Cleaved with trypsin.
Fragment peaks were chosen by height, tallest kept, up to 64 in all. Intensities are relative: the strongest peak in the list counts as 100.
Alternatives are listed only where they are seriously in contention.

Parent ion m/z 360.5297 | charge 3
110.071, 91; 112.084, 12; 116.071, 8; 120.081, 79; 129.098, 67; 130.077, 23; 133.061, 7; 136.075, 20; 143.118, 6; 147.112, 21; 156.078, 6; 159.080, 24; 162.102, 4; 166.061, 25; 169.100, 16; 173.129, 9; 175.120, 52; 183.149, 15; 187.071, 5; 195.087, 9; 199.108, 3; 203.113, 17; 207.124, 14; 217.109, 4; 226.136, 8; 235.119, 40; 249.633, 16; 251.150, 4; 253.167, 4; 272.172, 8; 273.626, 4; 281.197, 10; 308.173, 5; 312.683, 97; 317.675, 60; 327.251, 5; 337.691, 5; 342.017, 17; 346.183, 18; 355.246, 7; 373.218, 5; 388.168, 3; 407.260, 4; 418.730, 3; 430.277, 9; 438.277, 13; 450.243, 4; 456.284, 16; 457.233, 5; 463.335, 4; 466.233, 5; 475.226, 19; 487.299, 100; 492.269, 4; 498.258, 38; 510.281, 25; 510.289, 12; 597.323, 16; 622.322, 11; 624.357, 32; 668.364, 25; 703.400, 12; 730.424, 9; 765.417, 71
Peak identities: 175.120 [y1]; 498.258 [y3]; 249.633 [y3 2+]; 597.323 [y4]; 668.364 [y5]; 765.417 [y6]; 418.730 [y7 2+]; 466.233 [b5-NH3]; 308.173 [internal AVH]; 110.071 [immonium H]
Plausible peptides:
#1 KDAPAVHWR 0.99
Elemental formula: C49H74N16O12; Mass error: +0.1 ppm; Residues whose order the peaks leave open: K1-D2, H7-W8